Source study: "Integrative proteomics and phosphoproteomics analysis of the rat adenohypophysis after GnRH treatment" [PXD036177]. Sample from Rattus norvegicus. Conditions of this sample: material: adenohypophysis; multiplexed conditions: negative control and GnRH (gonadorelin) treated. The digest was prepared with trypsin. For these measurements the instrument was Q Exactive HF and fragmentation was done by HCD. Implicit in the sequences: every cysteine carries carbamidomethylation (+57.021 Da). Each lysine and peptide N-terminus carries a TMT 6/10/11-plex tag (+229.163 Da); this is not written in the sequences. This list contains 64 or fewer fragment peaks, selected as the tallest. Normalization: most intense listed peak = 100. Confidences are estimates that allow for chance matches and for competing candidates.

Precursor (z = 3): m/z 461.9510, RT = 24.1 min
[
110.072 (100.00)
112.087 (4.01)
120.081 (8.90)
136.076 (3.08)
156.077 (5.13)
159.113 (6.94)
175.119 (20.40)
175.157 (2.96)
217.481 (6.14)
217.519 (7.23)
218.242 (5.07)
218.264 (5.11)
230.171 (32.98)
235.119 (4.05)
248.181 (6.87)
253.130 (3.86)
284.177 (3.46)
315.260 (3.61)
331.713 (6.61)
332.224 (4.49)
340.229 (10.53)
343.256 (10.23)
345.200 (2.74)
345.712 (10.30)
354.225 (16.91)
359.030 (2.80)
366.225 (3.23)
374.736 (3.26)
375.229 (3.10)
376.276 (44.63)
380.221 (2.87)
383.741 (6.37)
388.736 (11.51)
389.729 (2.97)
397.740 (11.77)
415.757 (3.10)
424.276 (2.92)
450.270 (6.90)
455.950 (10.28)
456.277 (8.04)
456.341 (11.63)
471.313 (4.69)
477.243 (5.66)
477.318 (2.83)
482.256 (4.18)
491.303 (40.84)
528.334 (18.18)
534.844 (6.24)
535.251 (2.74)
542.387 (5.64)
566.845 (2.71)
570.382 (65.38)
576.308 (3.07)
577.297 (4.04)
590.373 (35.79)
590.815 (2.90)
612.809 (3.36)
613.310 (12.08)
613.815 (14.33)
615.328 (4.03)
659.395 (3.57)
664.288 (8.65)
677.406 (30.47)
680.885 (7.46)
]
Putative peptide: ILNHSVDK
Confidence: firm
Modified residues: only the fixed ones | Explained intensity: 63% | Cleavages seen: 7 of 7 | Observed mass: 1382.831 Da
Fragment assignments: 376.276 = y1; 491.303 = y2; 590.373 = y3; 677.406 = y4; 343.256 = b1; 456.341 = b2; 570.382 = b3; 354.225 = b4++; 397.740 = b5++; 659.395 = y4-H2O; 345.712 = b4-NH3++; 388.736 = b5-H2O++; 315.260 = a1; 542.387 = a3; 455.950 = precursor-H2O+++; 456.277 = precursor-NH3+++; 110.072 = immonium H; 230.171 = tag ion